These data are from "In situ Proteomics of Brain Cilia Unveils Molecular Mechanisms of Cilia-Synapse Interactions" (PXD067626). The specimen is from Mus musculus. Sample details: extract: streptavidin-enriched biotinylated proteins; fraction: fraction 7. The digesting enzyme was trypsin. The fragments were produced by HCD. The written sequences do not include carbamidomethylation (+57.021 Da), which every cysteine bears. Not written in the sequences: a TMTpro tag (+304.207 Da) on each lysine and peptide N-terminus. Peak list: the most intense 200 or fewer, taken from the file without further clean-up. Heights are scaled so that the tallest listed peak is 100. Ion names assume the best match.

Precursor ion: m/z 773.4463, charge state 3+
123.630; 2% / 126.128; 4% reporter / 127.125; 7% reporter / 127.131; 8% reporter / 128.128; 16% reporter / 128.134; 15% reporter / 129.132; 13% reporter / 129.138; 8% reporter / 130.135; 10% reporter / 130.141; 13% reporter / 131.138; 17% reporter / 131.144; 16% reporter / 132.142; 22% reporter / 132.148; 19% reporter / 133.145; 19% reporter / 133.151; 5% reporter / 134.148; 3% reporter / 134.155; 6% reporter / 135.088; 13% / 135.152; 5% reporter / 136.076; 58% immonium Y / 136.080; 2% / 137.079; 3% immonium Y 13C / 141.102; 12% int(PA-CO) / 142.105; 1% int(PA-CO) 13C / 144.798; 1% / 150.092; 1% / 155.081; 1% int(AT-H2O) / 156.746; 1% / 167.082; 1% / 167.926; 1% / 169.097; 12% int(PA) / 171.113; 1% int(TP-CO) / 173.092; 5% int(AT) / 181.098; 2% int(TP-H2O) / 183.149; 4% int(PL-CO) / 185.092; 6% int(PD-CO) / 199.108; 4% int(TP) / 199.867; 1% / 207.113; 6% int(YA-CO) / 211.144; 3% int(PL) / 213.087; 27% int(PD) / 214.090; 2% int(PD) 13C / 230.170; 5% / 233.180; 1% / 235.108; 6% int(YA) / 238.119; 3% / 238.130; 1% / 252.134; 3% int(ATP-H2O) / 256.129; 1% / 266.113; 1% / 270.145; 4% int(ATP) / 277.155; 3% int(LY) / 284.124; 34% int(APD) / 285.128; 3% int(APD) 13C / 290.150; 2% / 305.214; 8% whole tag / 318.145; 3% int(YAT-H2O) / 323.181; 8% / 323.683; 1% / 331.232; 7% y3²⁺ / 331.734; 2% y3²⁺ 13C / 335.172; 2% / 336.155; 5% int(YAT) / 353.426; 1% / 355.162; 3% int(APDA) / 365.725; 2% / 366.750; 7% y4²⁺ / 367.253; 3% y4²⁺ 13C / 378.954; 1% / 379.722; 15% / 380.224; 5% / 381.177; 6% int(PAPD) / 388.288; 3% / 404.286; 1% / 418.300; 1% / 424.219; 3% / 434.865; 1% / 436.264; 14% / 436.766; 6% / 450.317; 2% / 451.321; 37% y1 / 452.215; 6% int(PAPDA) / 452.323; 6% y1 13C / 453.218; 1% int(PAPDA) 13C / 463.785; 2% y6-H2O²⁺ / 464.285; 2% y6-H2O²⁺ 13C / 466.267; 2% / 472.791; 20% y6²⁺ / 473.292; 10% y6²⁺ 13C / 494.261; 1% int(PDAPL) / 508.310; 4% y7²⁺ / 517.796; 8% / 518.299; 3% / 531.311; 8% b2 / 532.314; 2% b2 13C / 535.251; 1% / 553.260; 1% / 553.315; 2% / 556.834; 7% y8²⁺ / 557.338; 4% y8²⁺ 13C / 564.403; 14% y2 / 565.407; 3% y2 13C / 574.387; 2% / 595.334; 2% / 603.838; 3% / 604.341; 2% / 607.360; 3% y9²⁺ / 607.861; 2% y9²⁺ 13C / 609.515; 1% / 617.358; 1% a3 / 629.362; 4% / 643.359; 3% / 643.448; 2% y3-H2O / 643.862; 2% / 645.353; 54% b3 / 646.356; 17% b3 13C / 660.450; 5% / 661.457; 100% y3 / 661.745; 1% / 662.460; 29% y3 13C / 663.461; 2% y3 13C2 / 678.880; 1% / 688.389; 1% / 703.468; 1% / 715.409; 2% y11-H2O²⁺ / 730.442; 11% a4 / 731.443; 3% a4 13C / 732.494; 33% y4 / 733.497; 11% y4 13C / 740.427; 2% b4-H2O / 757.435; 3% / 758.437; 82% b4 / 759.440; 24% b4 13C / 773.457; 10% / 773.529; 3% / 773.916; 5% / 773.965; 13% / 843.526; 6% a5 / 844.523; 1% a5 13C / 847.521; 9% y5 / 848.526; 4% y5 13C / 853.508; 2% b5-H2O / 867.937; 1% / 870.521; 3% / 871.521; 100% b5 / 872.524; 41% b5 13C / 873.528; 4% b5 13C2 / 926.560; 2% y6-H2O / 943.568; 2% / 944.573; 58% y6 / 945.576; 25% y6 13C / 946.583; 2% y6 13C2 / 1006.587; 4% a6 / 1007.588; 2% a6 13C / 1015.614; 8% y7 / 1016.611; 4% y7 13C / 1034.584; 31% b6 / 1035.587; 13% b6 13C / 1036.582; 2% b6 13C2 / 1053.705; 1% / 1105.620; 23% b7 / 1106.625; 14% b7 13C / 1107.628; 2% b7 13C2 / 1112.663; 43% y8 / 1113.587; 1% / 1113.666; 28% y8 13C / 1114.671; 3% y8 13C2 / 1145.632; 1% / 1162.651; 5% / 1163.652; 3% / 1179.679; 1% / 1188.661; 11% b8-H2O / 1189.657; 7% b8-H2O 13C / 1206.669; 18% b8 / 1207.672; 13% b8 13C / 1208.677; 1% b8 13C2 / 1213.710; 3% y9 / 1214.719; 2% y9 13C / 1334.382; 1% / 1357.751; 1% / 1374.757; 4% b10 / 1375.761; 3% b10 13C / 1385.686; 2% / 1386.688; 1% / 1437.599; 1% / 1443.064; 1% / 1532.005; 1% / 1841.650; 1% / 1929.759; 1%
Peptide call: PENLLYATPAPDAPLK
P(correct): 99%
Mods: only the fixed ones
Molecular formula: C95[13C]14H174N20[15N]4O30
Monoisotopic mass: 2317.3179 Da
Error: -0.3 ppm
Intensity explained: 87%
Precursor neutral mass: 2317.317 Da